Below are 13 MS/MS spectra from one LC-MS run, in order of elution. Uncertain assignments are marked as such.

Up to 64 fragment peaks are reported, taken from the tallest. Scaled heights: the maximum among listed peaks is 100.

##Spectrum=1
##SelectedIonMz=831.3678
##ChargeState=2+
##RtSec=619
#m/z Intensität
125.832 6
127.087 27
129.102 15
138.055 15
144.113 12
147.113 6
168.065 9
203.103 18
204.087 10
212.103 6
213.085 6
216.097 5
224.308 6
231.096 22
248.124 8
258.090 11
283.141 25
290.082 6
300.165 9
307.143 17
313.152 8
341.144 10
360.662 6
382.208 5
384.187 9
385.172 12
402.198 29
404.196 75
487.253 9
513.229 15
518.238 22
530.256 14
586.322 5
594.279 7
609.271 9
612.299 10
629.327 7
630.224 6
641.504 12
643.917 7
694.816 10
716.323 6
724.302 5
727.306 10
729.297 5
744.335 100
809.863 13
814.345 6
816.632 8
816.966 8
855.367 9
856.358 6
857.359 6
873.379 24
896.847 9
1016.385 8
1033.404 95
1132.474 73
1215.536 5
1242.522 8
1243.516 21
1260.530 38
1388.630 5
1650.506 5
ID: TEK(+43.01)QVC(+57.02)EPENPC(+57.02)K, good
Modifications: carbamylation on K3, carbamidomethylation on C6 and carbamidomethylation on C12 | Molecular formula: C66H108N20O26S2 | Bond coverage: 10 of 12 | Residues whose order the peaks leave open: T1-E2, P8-E9
Assigned peaks: 147.113 [y1], 307.143 [y2], 404.196 [y3], 518.238 [y4], 744.335 [y6], 873.379 [y7], 1033.404 [y8], 1132.474 [y9], 1260.530 [y10], 716.323 [y11++], 231.096 [b2], 402.198 [b3], 530.256 [b4], 629.327 [b5], 129.102 [y1-H2O], 727.306 [y6-NH3], 855.367 [y7-H2O], 1016.385 [y8-NH3], 1242.522 [y10-H2O], 1243.516 [y10-NH3], 213.085 [b2-H2O], 384.187 [b3-H2O], 385.172 [b3-NH3], 513.229 [b4-NH3], 612.299 [b5-NH3], 203.103 [a2], 212.103 [NP internal], 258.090 [PC(+57.02) internal], 290.082 [C(+57.02)E internal], 300.165 [K(+43.01)Q internal], 341.144 [PEN internal]

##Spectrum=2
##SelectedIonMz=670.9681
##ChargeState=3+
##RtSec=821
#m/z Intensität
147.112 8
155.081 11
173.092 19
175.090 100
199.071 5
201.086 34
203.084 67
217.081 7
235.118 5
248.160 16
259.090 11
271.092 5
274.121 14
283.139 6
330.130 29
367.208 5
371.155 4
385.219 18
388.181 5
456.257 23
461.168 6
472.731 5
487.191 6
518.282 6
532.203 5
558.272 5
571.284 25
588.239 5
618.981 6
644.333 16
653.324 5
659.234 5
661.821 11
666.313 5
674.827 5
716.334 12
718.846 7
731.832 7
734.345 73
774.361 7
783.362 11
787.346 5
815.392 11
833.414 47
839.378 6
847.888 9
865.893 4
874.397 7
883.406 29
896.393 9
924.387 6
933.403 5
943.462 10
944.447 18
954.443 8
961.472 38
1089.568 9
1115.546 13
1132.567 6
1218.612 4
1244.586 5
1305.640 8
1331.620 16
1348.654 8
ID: no confident match

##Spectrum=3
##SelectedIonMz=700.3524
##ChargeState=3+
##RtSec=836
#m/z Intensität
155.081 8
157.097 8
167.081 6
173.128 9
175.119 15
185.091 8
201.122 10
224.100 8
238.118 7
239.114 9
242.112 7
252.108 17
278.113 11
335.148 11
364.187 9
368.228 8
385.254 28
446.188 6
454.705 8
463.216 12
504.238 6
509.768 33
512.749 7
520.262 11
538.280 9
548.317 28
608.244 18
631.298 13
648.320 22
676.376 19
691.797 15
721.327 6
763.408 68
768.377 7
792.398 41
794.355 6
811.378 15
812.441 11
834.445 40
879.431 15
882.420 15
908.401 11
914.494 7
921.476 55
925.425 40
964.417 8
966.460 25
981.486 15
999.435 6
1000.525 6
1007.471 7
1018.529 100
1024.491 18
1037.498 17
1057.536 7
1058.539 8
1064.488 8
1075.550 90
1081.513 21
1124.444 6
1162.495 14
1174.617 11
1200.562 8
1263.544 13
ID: GGHPK(+43.01)QYNVGPSASQYPLR, good
Modifications: carbamylation on K5 | Molecular formula: C92H139N29O28 | Bond coverage: 14 of 18 | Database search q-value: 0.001 | Residues whose order the peaks leave open: G1-H3, P4-K5, P17-L18
Assigned peaks: 175.119 [y1], 385.254 [y3], 548.317 [y4], 676.376 [y5], 763.408 [y6], 834.445 [y7], 921.476 [y8], 1018.529 [y9], 509.768 [y9++], 1075.550 [y10], 538.280 [y10++], 1174.617 [y11], 252.108 [b3], 520.262 [b5], 648.320 [b6], 811.378 [b7], 925.425 [b8], 463.216 [b8++], 1024.491 [b9], 512.749 [b9++], 1081.513 [b10], 368.228 [y3-NH3], 1000.525 [y9-H2O], 1057.536 [y10-H2O], 631.298 [b6-NH3], 794.355 [b7-NH3], 908.401 [b8-NH3], 454.705 [b8-NH3++], 1007.471 [b9-NH3], 504.238 [b9-NH3++], 1064.488 [b10-NH3], 155.081 [GP internal], 157.097 [VG internal], 167.081 [PS-H2O internal], 185.091 [PS internal], 224.100 [GPS-H2O internal], 242.112 [GPS internal], 278.113 [YN internal], 1058.539 [y10-H2O iso1]

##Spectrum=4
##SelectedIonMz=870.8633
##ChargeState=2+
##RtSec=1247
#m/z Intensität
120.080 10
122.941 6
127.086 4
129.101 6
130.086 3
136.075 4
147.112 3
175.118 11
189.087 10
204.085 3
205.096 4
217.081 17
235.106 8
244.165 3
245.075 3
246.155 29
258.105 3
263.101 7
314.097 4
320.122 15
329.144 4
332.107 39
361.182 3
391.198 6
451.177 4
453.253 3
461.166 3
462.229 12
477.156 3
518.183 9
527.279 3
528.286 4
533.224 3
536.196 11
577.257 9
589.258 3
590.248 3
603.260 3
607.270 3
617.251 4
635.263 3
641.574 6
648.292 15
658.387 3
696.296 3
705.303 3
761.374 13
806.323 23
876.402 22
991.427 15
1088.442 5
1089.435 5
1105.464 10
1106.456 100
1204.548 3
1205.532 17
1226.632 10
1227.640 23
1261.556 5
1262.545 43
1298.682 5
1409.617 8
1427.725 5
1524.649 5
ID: SEDFGVN(+0.98)DDLADTDAR, firm
Modifications: deamidation on N7 | Molecular formula: C70H105N19O33 | Bond coverage: 14 of 15 | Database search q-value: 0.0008 | Residues whose order the peaks leave open: S1-E2
Assigned peaks: 175.118 [y1], 246.155 [y2], 361.182 [y3], 462.229 [y4], 577.257 [y5], 648.292 [y6], 761.374 [y7], 876.402 [y8], 991.427 [y9], 1106.456 [y10], 1205.532 [y11], 603.260 [y11++], 1262.545 [y12], 1409.617 [y13], 705.303 [y13++], 1524.649 [y14], 217.081 [b2], 332.107 [b3], 536.196 [b5], 635.263 [b6], 1088.442 [y10-H2O], 1089.435 [y10-NH3], 314.097 [b3-H2O], 461.166 [b4-H2O], 518.183 [b5-H2O], 617.251 [b6-H2O], 189.087 [a2], 607.270 [a6], 205.096 [FG internal], 235.106 [DF-CO internal], 245.075 [ED internal], 263.101 [DF internal], 320.122 [DFG internal], 120.080 [immonium F]

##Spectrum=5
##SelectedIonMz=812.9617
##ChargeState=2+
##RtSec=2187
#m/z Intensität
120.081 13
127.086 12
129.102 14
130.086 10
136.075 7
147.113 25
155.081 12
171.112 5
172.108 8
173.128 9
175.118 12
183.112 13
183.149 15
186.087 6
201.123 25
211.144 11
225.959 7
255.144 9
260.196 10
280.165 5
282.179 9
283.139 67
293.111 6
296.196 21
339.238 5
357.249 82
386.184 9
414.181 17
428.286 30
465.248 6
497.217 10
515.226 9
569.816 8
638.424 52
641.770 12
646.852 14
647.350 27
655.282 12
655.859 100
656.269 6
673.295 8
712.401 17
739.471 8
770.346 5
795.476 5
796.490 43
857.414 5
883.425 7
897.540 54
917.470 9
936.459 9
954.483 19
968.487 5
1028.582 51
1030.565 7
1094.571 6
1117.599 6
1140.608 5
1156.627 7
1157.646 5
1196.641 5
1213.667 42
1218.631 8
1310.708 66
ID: ISLPGQMTGTPIAPLK selected as M+1, firm
Modifications: none | Molecular formula: C73H126N18O21S | Bond coverage: 13 of 15 | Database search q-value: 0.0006 | Residues whose order the peaks leave open: I1-S2, P11-I12
Assigned peaks: 147.113 [y1], 260.196 [y2], 357.249 [y3], 428.286 [y4], 638.424 [y6], 739.471 [y7], 796.490 [y8], 897.540 [y9], 1028.582 [y10], 1156.627 [y11], 1213.667 [y12], 1310.708 [y13], 655.859 [y13++], 712.401 [y14++], 201.123 [b2], 1196.641 [b12], 129.102 [y1-H2O], 130.086 [y1-NH3], 339.238 [y3-H2O], 569.816 [y11-H2O++], 646.852 [y13-H2O++], 647.350 [y13-NH3++], 183.112 [b2-H2O], 296.196 [b3-H2O], 968.487 [b10-H2O], 173.128 [a2], 127.086 [PG-CO internal], 155.081 [PG internal], 183.149 [LP-CO internal], 186.087 [GQ internal], 211.144 [LP internal], 282.179 [PIA internal], 283.139 [PGQ internal], 414.181 [PGQM internal], 515.226 [PGQMT internal]

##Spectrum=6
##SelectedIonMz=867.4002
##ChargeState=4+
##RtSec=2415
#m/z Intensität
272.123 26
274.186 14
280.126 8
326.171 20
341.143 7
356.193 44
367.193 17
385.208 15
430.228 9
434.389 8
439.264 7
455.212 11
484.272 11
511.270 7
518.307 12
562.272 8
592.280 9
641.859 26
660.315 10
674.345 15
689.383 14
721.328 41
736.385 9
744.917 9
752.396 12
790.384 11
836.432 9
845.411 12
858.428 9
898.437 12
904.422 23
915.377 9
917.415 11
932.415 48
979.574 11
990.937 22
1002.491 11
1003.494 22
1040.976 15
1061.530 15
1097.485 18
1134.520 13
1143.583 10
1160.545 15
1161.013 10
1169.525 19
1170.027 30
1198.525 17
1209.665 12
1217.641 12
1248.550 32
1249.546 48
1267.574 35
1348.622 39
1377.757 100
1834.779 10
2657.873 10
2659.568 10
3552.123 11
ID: HVSGPNEPNPVEEVFTEEYLTGEDYDSQRK selected as M+1, good
Modifications: none | Molecular formula: C150H221N39O56 | Bond coverage: 9 of 29 | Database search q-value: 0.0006 | Residues whose order the peaks leave open: H1-N6, P8-N9, P10-V11, E12-V14, T16-L20, G22-D26, S27-K30
Assigned peaks: 518.307 [y4], 1097.485 [y9], 1198.525 [y10], 917.415 [y15++], 990.937 [y16++], 1169.525 [y19++], 1267.574 [y21++], 592.280 [b6], 721.328 [b7], 932.415 [b9], 1134.520 [b20++], 1161.013 [y19-NH3++], 904.422 [a9], 326.171 [PVE internal], 341.143 [PNE internal], 455.212 [PVEE internal], 1170.027 [y19++ iso1]

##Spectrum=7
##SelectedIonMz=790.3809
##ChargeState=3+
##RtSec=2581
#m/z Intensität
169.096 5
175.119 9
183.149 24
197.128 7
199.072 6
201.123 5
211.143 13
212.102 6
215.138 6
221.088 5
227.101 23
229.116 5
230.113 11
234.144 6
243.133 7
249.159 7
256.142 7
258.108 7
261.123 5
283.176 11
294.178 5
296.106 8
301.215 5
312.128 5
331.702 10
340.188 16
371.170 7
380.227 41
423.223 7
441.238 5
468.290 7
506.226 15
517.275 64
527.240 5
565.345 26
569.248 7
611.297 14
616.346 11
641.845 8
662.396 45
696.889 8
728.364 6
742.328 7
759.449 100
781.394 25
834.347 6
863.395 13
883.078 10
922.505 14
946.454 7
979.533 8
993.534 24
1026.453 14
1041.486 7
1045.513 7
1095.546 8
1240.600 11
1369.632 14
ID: AAEPELMGTLDGTC(+57.02)YPPPPVPR selected as M+1, good
Modifications: carbamidomethylation on C14 | Molecular formula: C104H162N26O33S2 | Bond coverage: 8 of 21 | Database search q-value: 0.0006 | Residues whose order the peaks leave open: A1-L6, M7-D11, G12-C14, P19-P21
Assigned peaks: 175.119 [y1], 468.290 [y4], 565.345 [y5], 283.176 [y5++], 662.396 [y6], 331.702 [y6++], 759.449 [y7], 380.227 [y7++], 922.505 [y8], 1240.600 [y11], 611.297 [b6], 294.178 [PPV internal], 340.188 [PEL internal]

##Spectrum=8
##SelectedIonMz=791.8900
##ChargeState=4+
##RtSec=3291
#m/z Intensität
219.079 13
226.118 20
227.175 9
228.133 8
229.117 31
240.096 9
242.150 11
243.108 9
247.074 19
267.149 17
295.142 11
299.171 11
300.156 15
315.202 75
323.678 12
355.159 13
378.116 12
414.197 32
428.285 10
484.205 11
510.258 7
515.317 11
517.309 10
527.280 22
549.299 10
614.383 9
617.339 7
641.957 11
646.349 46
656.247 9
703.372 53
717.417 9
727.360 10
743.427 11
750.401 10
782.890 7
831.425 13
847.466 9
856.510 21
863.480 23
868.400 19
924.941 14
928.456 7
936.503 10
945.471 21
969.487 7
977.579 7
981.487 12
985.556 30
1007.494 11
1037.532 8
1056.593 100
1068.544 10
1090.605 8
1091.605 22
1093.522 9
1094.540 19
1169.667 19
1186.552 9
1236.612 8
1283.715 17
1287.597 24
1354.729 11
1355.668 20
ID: EQPQEEGDVGPAVQHVYELINQGPSSISR selected as M+1, good
Modifications: none | Molecular formula: C135H211N39O49 | Bond coverage: 7 of 28 | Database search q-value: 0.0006 | Residues whose order the peaks leave open: E1-Q2, Q4-I20, S25-R29
Assigned peaks: 549.299 [y5], 646.349 [y6], 323.678 [y6++], 703.372 [y7], 831.425 [y8], 945.471 [y9], 969.487 [y27+++], 727.360 [y27++++], 355.159 [b3], 928.456 [y9-NH3], 240.096 [b2-H2O]

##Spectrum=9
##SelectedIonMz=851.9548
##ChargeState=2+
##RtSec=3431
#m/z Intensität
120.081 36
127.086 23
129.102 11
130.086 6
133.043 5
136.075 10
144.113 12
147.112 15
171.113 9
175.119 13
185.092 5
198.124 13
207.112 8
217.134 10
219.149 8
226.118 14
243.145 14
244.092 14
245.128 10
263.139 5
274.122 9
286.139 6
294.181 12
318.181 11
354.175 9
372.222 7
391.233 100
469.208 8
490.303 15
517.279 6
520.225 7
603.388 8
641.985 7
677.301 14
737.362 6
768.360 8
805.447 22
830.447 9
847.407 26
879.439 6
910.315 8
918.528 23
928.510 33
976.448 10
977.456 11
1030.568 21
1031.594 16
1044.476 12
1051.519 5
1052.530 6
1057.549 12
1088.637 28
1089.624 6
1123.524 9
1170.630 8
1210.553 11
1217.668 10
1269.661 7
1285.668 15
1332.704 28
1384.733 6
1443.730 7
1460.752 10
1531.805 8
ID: K(+43.01)AQDEGLLSDIVPFK, good; alternatively (+43.01)-KAQDEGLLSDIVPFK, speculative
Localization is not certain.
Modifications: carbamylation on K1 | Molecular formula: C76H123N19O25 | Bond coverage: 12 of 14 | Residues whose order the peaks leave open: G6-L7, S9-D10
Assigned peaks (best match): 147.112 [y1], 294.181 [y2], 391.233 [y3], 490.303 [y4], 603.388 [y5], 805.447 [y7], 918.528 [y8], 1088.637 [y10], 1217.668 [y11], 1332.704 [y12], 1460.752 [y13], 1531.805 [y14], 243.145 [b2], 129.102 [y1-H2O], 130.086 [y1-NH3], 1443.730 [y13-NH3], 226.118 [b2-NH3], 354.175 [b3-NH3], 469.208 [b4-NH3], 768.360 [b7-NH3], 144.113 [a1], 171.113 [GL internal], 217.134 [PF-CO internal], 244.092 [QD internal], 245.128 [PF internal], 120.081 [immonium F]

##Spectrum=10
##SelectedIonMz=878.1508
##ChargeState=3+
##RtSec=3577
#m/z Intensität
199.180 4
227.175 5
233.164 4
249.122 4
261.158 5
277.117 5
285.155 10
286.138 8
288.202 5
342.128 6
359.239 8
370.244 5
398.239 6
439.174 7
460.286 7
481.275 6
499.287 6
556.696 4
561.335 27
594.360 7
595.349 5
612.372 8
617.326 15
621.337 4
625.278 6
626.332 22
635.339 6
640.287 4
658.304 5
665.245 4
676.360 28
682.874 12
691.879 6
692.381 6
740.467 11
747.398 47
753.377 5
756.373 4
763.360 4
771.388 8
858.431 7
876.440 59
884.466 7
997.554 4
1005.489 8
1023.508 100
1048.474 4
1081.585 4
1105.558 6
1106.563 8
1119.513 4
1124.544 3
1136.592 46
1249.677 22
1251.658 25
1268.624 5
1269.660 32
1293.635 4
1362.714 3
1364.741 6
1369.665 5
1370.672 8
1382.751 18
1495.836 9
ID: LGNLTLKPEDSTILLFEADTTALR selected as M+1, firm
Modifications: none | Molecular formula: C117H195N29O39 | Bond coverage: 17 of 23 | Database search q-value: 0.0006 | Residues whose order the peaks leave open: L1-N3, P8-D10, S11-T12, L23-R24
Assigned peaks: 288.202 [y2], 359.239 [y3], 460.286 [y4], 561.335 [y5], 676.360 [y6], 747.398 [y7], 876.440 [y8], 1023.508 [y9], 1136.592 [y10], 1249.677 [y11], 285.155 [b3], 398.239 [b4], 499.287 [b5], 612.372 [b6], 740.467 [b7], 1081.585 [b10], 1269.660 [b12], 635.339 [b12++], 1382.751 [b13], 691.879 [b13++], 1495.836 [b14], 858.431 [y8-H2O], 1005.489 [y9-H2O], 481.275 [b5-H2O], 594.360 [b6-H2O], 595.349 [b6-NH3], 1251.658 [b12-H2O], 626.332 [b12-H2O++], 1364.741 [b13-H2O], 682.874 [b13-H2O++], 370.244 [a4], 199.180 [IL-CO internal], 227.175 [IL internal], 233.164 [LF-CO internal], 249.122 [FE-CO internal], 261.158 [LF internal], 277.117 [FE internal], 342.128 [PED internal], 692.381 [b13++ iso1]

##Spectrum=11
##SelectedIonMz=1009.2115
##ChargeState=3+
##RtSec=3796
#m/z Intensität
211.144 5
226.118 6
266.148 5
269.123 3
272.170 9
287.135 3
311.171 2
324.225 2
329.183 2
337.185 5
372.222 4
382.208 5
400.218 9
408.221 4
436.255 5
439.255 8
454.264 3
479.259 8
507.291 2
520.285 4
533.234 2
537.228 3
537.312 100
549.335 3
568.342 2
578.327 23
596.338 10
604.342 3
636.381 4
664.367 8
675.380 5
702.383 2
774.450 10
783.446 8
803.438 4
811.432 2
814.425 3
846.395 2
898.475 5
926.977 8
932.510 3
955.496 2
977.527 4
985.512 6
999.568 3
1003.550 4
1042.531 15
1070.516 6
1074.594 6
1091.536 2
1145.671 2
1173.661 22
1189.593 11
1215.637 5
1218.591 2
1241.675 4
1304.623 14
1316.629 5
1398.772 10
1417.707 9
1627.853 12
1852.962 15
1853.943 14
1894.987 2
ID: GLSAAPVPPAAAAVPGAPLLDFGSDFVPPAPR, firm
Modifications: none | Molecular formula: C141H217N35O39 | Bond coverage: 18 of 31 | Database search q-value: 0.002 | Residues whose order the peaks leave open: G1-A4, P6-V7, P8-A11, P15-A17, P18-L19, P28-A30, P31-R32
Assigned peaks: 272.170 [y2], 537.312 [y5], 636.381 [y6], 783.446 [y7], 898.475 [y8], 985.512 [y9], 1042.531 [y10], 1189.593 [y11], 1304.623 [y12], 1417.707 [y13], 1627.853 [y15], 814.425 [y15++], 1852.962 [y18], 926.977 [y18++], 1215.637 [y25++], 329.183 [b4], 400.218 [b5], 596.338 [b7], 932.510 [b11], 1003.550 [b12], 1074.594 [b13], 1173.661 [b14], 1398.772 [b17], 520.285 [y5-NH3], 311.171 [b4-H2O], 382.208 [b5-H2O], 479.259 [b6-H2O], 578.327 [b7-H2O], 675.380 [b8-H2O], 372.222 [a5], 568.342 [a7], 1145.671 [a14], 211.144 [PL internal], 226.118 [PGA internal], 266.148 [PPA internal], 324.225 [PLL internal], 337.185 [PPAA internal], 408.221 [PPAAA internal], 436.255 [PGAPL internal], 439.255 [PLLD internal], 549.335 [PGAPLL internal]

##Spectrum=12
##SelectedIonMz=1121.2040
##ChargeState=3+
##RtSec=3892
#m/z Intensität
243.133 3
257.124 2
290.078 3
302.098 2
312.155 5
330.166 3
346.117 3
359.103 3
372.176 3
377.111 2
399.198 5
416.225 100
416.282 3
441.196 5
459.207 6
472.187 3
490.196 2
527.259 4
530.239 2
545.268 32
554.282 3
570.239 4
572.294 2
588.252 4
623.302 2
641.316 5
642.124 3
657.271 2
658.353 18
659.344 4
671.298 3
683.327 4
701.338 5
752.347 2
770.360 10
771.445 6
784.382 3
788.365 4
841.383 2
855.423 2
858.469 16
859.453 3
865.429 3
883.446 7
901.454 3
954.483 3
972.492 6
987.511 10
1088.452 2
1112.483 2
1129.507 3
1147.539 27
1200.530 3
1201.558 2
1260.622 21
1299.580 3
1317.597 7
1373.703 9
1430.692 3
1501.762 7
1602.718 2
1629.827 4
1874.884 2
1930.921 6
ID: ESLEELSLAC(+57.02)NALGDEGAQLLC(+57.02)ESLLEPGSR selected as M+1, firm
Modifications: carbamidomethylation on C10 and carbamidomethylation on C22 | Molecular formula: C139H230N38O54S2 | Bond coverage: 21 of 30 | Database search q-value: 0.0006 | Residues whose order the peaks leave open: E1-L3, C10-A12, G14-D15, G17-A18, P28-R31
Assigned peaks: 416.225 [y4], 545.268 [y5], 658.353 [y6], 771.445 [y7], 858.469 [y8], 987.511 [y9], 1147.539 [y10], 1260.622 [y11], 1373.703 [y12], 1501.762 [y13], 1629.827 [y15], 1930.921 [y18], 330.166 [b3], 459.207 [b4], 588.252 [b5], 701.338 [b6], 788.365 [b7], 901.454 [b8], 972.492 [b9], 1317.597 [b12], 1430.692 [b13], 1602.718 [b15], 399.198 [y4-NH3], 527.259 [y5-H2O], 641.316 [y6-NH3], 312.155 [b3-H2O], 441.196 [b4-H2O], 570.239 [b5-H2O], 683.327 [b6-H2O], 770.360 [b7-H2O], 883.446 [b8-H2O], 954.483 [b9-H2O], 1299.580 [b12-H2O], 243.133 [LE internal], 257.124 [GAQ internal], 290.078 [C(+57.02)E internal], 302.098 [GDE internal], 346.117 [AC(+57.02)N internal], 359.103 [C(+57.02)ES-H2O internal], 372.176 [LEE internal], 377.111 [C(+57.02)ES internal], 490.196 [LC(+57.02)ES internal]

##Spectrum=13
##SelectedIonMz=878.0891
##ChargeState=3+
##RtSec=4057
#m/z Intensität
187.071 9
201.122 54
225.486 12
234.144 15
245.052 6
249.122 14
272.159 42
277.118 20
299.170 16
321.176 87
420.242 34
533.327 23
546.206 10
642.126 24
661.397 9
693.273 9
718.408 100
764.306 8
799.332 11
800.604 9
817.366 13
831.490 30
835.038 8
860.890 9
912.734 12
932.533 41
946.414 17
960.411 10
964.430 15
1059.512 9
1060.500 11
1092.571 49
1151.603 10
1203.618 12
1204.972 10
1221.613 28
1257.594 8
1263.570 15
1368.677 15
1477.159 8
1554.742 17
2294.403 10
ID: TVALSDDDFLGEFEC(+57.02)TLGQIVSSK selected as M+1, firm
Modifications: carbamidomethylation on C15 | Molecular formula: C114H179N27O42S | Bond coverage: 14 of 23 | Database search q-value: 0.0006 | Residues whose order the peaks leave open: T1-V2, L4-F9, G11-E12, G18-Q19, S23-K24
Assigned peaks: 234.144 [y2], 321.176 [y3], 420.242 [y4], 533.327 [y5], 718.408 [y7], 831.490 [y8], 932.533 [y9], 1092.571 [y10], 1221.613 [y11], 1368.677 [y12], 1554.742 [y14], 201.122 [b2], 272.159 [b3], 964.430 [b9], 1263.570 [b12], 946.414 [b9-H2O], 187.071 [GE internal], 249.122 [EF-CO internal], 277.118 [EF internal], 299.170 [LGQ internal]

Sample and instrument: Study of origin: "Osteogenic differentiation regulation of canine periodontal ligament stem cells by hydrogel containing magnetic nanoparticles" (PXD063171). Biological source: Canis lupus lupus. Sample details: material: periodontal ligament stem cells. Digestion was done with trypsin. Instrument for these spectra: Q Exactive.